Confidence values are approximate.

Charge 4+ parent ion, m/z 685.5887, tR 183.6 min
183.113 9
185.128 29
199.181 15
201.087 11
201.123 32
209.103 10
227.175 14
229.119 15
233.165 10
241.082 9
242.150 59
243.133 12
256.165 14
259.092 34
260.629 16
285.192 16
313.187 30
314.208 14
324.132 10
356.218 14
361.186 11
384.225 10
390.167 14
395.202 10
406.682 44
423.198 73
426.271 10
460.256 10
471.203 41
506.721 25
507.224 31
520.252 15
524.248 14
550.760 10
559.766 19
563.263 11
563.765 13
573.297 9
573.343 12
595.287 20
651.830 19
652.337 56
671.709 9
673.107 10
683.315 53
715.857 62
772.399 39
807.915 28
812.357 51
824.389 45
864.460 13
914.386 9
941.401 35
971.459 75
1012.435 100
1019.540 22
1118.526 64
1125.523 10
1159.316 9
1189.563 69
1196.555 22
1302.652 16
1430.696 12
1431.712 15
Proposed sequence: HADVPYEEALALGALAFFGDKYADR
Confidence: confident
Modifications: none | Backbone bonds with an ion: 19 of 24 | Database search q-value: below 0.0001 | Residues whose order the peaks leave open: H1-A2, G13-A14, G19-D20, A23-R25
Identified fragments: internal-AL 185.128, internal-EA 201.087, b2 209.103, internal-EE-H2O 241.082, internal-ALG 242.150, internal-ALA 256.165, internal-EE 259.092, b5^2 260.629, internal-ALGA 313.187, b3 324.132, y3 361.186, internal-PYE 390.167, a4 395.202, b7^2 406.682, b4 423.198, b8^2 471.203, b9^2 506.721, y4-NH3 507.224, b5 520.252, y4 524.248, y9-H2O^2 550.760, y9^2 559.766, b10^2 563.263, b10^2 iso1 563.765, y10^2 595.287, y11^2 651.830, y5 652.337, b6 683.315, y13^2 715.857, y14^2 772.399, y15^2 807.915, b7 812.357, y7 824.389, y16^2 864.460, b8 941.401, y8 971.459, b9 1012.435, y9 1118.526, b10 1125.523, y10 1189.563, b11 1196.555, y11 1302.652, y13 1430.696, y13 iso1 1431.712

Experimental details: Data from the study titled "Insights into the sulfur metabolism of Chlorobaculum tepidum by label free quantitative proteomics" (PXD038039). Origin (species): Chlorobaculum tepidum TLS. Experimental condition: material: whole cell lysate; time: 40 hours post incubation. Proteolysis: trypsin. Precursor fragmentation: HCD.